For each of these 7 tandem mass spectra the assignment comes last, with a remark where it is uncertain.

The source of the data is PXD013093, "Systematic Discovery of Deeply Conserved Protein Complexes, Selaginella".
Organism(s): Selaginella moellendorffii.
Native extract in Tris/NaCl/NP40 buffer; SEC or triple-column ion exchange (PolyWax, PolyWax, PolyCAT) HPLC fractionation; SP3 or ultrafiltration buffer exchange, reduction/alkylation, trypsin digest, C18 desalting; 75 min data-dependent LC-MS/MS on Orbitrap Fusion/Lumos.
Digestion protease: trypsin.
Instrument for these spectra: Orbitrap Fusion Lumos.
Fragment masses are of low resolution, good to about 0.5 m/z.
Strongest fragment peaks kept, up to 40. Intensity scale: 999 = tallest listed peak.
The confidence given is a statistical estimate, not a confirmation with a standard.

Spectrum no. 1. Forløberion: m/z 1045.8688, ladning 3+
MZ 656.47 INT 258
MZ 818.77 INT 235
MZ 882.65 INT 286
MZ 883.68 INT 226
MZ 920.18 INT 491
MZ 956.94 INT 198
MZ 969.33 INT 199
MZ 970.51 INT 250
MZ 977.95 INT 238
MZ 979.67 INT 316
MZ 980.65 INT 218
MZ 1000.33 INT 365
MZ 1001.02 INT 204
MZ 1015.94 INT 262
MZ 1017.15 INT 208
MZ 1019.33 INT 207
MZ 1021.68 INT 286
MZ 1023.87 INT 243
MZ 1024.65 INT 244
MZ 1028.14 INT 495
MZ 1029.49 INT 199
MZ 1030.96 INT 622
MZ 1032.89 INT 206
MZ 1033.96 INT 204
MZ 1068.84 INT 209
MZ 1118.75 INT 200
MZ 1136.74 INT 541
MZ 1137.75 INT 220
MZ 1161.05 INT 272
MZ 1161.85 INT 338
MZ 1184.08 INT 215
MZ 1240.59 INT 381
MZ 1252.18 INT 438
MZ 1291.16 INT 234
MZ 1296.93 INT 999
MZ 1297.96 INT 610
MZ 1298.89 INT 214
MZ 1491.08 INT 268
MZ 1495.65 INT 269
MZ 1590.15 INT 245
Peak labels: 656.47 is y5; 882.65 is y7; 1296.93 is y11; 1000.33 is y17²⁺; 1252.18 is y21²⁺; 1136.74 is b10; 920.18 is b16²⁺; 1184.08 is b21²⁺; 1240.59 is b22²⁺; 1291.16 is b23²⁺; 1068.84 is y9 or b19-H2O²⁺; 1137.75 is b10+i; 1297.96 is y11+i
Peptide candidates:
  DGKPYALDYLPTVIYEPMSVLITM[Oxidation]FNK as its M+1 isotope - 0.90
Mods: oxidation on M24 | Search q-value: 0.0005 | Residues whose order the peaks leave open: D1-A6, L7-L10, P11-E16, P17-V20, M24-K27

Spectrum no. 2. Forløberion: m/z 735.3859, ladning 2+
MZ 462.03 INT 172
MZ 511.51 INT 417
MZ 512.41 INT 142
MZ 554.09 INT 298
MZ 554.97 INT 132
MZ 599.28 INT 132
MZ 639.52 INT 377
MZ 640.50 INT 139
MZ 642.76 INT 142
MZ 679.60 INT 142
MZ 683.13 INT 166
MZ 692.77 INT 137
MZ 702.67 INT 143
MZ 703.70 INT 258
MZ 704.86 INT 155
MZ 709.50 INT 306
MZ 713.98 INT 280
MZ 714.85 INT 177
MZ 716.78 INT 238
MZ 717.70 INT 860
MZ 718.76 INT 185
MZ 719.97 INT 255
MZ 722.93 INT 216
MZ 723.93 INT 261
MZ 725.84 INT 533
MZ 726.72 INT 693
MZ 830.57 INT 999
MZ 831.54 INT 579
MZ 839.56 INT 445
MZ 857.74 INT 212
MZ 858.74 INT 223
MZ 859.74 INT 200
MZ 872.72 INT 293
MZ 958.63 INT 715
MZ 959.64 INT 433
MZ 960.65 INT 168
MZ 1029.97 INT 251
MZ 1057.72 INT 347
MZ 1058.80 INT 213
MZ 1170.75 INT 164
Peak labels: 830.57 is y8; 958.63 is y9; 1057.72 is y10; 1170.75 is y11; 642.76 is y12²⁺; 511.51 is b5; 639.52 is b6; 725.84 is precursor-H2O²⁺; 512.41 is b5+i; 640.50 is b6+i; 831.54 is y8+i; 959.64 is y9+i; 1058.80 is y10+i
Peptide candidates:
  GQILVQPMTGGPDR as its M+1 isotope - 0.50

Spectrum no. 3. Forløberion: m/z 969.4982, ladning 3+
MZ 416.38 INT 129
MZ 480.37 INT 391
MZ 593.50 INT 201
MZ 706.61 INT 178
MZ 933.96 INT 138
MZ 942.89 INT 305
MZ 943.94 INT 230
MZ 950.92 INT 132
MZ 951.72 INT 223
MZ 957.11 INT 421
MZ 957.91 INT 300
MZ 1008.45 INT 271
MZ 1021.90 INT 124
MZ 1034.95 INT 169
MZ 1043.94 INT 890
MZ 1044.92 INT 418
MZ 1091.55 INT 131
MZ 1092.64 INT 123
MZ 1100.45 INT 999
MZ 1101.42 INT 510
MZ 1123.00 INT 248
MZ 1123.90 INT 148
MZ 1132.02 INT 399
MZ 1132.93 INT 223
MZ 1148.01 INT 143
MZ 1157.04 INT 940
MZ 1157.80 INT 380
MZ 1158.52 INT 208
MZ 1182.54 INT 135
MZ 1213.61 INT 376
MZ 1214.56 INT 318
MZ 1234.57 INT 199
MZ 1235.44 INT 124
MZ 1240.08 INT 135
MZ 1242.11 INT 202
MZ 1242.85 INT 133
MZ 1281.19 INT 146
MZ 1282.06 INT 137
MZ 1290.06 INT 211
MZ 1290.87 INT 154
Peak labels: 480.37 is y4; 593.50 is y5; 706.61 is y6; 1021.90 is y9; 1132.02 is y21²⁺; 1182.54 is y22²⁺; 1240.08 is y23²⁺; 942.89 is b19²⁺; 1008.45 is b20²⁺; 1043.94 is b21²⁺; 1100.45 is b22²⁺; 1157.04 is b23²⁺; 1213.61 is b24²⁺; 1242.11 is b25²⁺
Peptide candidates:
  GVAVTN[Deamidated]TPDVLTDETADLAMALLLGTM[Oxidation]R as its M+1 isotope - 0.90
Mods: deamidation on N6 and oxidation on M27 | Residues whose order the peaks leave open: G1-T5, P8-A19, T26-R28

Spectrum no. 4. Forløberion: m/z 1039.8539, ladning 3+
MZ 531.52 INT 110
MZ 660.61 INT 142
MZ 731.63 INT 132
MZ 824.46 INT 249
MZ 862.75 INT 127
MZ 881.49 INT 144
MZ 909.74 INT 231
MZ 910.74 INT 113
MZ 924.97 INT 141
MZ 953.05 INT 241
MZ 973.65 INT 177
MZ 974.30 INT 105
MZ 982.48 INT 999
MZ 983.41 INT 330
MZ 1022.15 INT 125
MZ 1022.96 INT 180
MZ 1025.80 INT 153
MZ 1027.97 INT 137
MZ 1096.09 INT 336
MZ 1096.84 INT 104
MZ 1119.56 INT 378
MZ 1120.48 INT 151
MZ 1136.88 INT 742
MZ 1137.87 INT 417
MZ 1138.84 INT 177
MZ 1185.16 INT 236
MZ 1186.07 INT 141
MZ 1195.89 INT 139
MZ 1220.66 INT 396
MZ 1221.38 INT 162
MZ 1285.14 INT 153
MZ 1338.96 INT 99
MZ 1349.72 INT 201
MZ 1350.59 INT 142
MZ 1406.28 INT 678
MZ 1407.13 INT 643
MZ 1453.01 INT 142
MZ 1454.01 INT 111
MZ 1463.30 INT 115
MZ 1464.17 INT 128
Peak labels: no ion series assigned
Peptide candidates: unassigned

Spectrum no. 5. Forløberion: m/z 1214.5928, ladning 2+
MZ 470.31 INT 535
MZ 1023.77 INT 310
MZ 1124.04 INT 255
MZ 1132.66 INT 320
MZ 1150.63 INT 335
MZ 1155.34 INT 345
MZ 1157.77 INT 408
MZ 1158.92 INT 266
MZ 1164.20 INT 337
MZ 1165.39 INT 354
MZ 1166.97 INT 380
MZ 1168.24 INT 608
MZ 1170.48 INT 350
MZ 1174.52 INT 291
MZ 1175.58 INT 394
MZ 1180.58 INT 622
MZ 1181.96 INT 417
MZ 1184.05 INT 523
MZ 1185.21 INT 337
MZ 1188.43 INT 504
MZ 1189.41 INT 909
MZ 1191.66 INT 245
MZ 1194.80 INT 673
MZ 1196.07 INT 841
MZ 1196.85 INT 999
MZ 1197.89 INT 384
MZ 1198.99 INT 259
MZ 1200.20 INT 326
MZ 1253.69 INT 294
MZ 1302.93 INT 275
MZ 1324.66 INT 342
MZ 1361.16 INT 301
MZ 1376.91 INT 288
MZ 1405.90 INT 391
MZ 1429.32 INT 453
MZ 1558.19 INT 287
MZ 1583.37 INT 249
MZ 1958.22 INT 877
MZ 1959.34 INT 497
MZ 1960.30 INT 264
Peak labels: 470.31 is y4; 1196.85 is y12; 1253.69 is y13; 1174.52 is b10; 1405.90 is b13; 1958.22 is b19; 1157.77 is b10-NH3; 1158.92 is b10-NH3+i; 1197.89 is y12+i; 1959.34 is b19+i
Peptide candidates:
  DQVM[Oxidation]QDLAEQGSSPGATLIPPEK as its M+1 isotope - 0.45

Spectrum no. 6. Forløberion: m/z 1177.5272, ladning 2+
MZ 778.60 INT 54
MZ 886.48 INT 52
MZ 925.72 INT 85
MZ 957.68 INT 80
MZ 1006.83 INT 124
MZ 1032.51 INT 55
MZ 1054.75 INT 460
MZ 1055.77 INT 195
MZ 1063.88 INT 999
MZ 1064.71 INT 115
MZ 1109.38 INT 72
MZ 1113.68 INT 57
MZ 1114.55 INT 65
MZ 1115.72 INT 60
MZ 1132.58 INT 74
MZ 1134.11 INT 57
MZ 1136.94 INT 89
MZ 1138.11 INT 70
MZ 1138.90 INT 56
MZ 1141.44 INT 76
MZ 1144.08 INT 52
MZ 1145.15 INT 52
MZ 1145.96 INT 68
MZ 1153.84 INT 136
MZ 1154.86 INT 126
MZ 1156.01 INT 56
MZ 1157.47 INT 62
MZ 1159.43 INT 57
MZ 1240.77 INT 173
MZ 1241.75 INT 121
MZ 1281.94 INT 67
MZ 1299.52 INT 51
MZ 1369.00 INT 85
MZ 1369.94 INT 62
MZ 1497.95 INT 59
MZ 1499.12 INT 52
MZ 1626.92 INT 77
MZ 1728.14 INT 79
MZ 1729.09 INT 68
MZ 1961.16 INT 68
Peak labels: 778.60 is y7; 925.72 is y8; 1054.75 is y9; 1153.84 is y10; 1240.77 is y11; 1369.00 is y12; 1497.95 is y13; 1626.92 is y14; 1728.14 is y15; 1063.88 is y18²⁺; 1113.68 is b9; 1961.16 is b17; 1136.94 is y10-NH3; 1281.94 is b11-H2O; 957.68 is a8 or y16²⁺; 1055.77 is y9+i; 1138.11 is y10-NH3+i; 1241.75 is y11+i; 1369.94 is y12+i; 1499.12 is y13+i; 1729.09 is y15+i
Peptide candidates:
  LNPDWTEEQSVEM[Oxidation]ENAAFAR as its M+1 isotope - 0.99
Mods: oxidation on M13 | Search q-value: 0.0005 | Residues whose order the peaks leave open: L1-N2, P3-W5, E14-A17, F18-R20

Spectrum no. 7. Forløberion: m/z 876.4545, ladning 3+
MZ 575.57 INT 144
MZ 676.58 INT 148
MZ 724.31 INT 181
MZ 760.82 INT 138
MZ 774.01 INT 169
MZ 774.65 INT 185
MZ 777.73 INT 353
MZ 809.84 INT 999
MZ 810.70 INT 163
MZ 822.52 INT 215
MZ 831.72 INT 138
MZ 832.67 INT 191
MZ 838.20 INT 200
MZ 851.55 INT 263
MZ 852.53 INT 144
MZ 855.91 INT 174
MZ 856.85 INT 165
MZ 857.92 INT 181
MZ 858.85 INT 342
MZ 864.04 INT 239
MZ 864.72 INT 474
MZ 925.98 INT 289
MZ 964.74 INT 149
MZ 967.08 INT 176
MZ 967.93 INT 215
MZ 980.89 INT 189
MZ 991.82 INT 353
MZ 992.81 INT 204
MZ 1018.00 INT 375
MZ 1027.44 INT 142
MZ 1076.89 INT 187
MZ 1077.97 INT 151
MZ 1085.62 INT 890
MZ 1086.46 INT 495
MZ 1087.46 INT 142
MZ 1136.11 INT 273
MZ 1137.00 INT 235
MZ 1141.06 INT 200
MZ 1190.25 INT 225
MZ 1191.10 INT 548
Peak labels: 575.57 is y5; 676.58 is y6; 777.73 is y7; 991.82 is y9; 1141.06 is b24²⁺; 1190.25 is b25²⁺; 1018.00 is b22-H2O²⁺; 809.84 is b18-H2O²⁺ or y17-H2O²⁺; 992.81 is y9+i
Peptide candidates:
  LVGALSYTADSGDAAATAITTTDLVTK as its M+1 isotope - 0.60